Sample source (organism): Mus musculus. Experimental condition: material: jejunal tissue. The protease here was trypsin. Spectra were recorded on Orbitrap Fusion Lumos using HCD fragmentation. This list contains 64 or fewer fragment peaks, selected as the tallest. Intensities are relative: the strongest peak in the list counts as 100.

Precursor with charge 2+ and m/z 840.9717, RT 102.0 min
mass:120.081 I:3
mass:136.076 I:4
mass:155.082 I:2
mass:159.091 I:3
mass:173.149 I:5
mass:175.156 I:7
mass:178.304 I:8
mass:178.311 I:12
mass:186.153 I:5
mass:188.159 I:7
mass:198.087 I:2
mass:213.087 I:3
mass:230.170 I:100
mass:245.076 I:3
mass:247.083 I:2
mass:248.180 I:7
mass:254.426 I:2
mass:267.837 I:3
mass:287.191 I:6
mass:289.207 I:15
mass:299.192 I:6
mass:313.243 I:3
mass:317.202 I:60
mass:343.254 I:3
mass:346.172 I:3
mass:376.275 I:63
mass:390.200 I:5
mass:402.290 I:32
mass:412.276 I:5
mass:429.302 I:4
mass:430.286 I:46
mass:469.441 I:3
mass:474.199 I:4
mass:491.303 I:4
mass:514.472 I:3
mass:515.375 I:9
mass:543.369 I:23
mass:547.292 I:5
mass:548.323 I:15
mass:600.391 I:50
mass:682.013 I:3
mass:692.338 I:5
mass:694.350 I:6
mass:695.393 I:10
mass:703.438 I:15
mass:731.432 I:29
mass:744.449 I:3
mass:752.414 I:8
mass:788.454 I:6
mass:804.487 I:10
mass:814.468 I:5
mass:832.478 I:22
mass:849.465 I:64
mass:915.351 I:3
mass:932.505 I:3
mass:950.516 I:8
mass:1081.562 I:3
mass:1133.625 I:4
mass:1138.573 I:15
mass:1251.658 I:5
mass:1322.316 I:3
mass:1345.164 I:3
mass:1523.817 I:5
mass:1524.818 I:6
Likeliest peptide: (+229.16)-SILGMTPGFGDK(+229.16), 99%
Matched intensity: 80%
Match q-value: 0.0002
Source protein: Glutamate dehydrogenase 1, mitochondrial (Glud1, P26443)
Species: Mus musculus
Cleavage: one end was not made by the enzyme
Fragment matches:
mass:120.081 I:3 ann:imm(F)
mass:136.076 I:4 ann:?
mass:155.082 I:2 ann:int. PG
mass:159.091 I:3 ann:?
mass:173.149 I:5 ann:?
mass:175.156 I:7 ann:?
mass:178.304 I:8 ann:?
mass:178.311 I:12 ann:?
mass:186.153 I:5 ann:?
mass:188.159 I:7 ann:?
mass:198.087 I:2 ann:?
mass:213.087 I:3 ann:?
mass:230.170 I:100 ann:whole tag
mass:245.076 I:3 ann:?
mass:247.083 I:2 ann:?
mass:248.180 I:7 ann:?
mass:254.426 I:2 ann:?
mass:267.837 I:3 ann:?
mass:287.191 I:6 ann:?
mass:289.207 I:15 ann:a1
mass:299.192 I:6 ann:?
mass:313.243 I:3 ann:?
mass:317.202 I:60 ann:b1
mass:343.254 I:3 ann:?
mass:346.172 I:3 ann:?
mass:376.275 I:63 ann:y1
mass:390.200 I:5 ann:?
mass:402.290 I:32 ann:a2
mass:412.276 I:5 ann:b2-H2O
mass:429.302 I:4 ann:?
mass:430.286 I:46 ann:b2
mass:469.441 I:3 ann:?
mass:474.199 I:4 ann:int. PGFGD
mass:491.303 I:4 ann:y2
mass:514.472 I:3 ann:?
mass:515.375 I:9 ann:a3
mass:543.369 I:23 ann:b3
mass:547.292 I:5 ann:?
mass:548.323 I:15 ann:y3
mass:600.391 I:50 ann:b4
mass:682.013 I:3 ann:?
mass:692.338 I:5 ann:?
mass:694.350 I:6 ann:?
mass:695.393 I:10 ann:y4
mass:703.438 I:15 ann:a5
mass:731.432 I:29 ann:b5
mass:744.449 I:3 ann:?
mass:752.414 I:8 ann:y5
mass:788.454 I:6 ann:?
mass:804.487 I:10 ann:a6
mass:814.468 I:5 ann:b6-H2O
mass:832.478 I:22 ann:b6
mass:849.465 I:64 ann:y6
mass:915.351 I:3 ann:?
mass:932.505 I:3 ann:y7-H2O
mass:950.516 I:8 ann:y7
mass:1081.562 I:3 ann:y8
mass:1133.625 I:4 ann:b9
mass:1138.573 I:15 ann:y9
mass:1251.658 I:5 ann:y10
mass:1322.316 I:3 ann:?
mass:1345.164 I:3 ann:?
mass:1523.817 I:5 ann:?
mass:1524.818 I:6 ann:?